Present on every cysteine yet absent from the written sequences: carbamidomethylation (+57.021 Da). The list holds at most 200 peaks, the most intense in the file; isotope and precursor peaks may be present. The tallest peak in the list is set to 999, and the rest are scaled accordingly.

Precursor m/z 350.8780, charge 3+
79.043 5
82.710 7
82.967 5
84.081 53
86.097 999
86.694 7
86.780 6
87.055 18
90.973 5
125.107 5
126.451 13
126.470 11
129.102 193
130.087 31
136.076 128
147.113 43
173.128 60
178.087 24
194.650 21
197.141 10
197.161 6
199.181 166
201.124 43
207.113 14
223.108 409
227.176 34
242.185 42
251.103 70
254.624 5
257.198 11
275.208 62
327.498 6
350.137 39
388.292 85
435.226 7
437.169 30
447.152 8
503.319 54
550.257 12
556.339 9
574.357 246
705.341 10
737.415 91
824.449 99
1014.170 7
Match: ILSYADLKK
Confidence: firm, 99%
Competing matches: -
Modified residues: none
Theoretical neutral mass: 1049.6121 Da
Intensity explained: 94%
Backbone bonds with an ion: 7 of 8
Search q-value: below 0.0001
Neutral mass: 1049.612 Da
Order not fixed by the main ion series: none
Labelled peaks:
* 86.10 = Imm-L/I
* 223.11 = int. SY-CO
* 574.36 = y5
* 129.10 = y1-H2O
* 199.18 = a2
* 136.08 = Imm-Y
* 824.45 = y7
* 737.42 = y6
* 388.29 = y3
* 251.10 = int. SY
* 275.21 = y2
* 173.13 = int. LS-CO
* 503.32 = y4
* 84.08 = Imm-K-NH3
* 147.11 = y1
* 201.12 = int. LS
* 242.19 = int. LK
* 350.14 = int. YAD
* 227.18 = b2
* 130.09 = y1-NH3
* 437.17 = int. SYAD
* 194.65 = y3²⁺
* 257.20 = y2-H2O
* 556.34 = y5-H2O
* 435.23 = int. LSYA

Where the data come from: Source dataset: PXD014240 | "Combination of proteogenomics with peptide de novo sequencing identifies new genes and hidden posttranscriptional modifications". This sample is of Sordaria macrospora origin. The sample: strain: R19027 (wild type); genotype: wild type; genome: PRJNA391581; material: mycelium; time: 7 days; medium: BMM liquid medium; method: trypsin digestion, pH 8. The digestion used trypsin.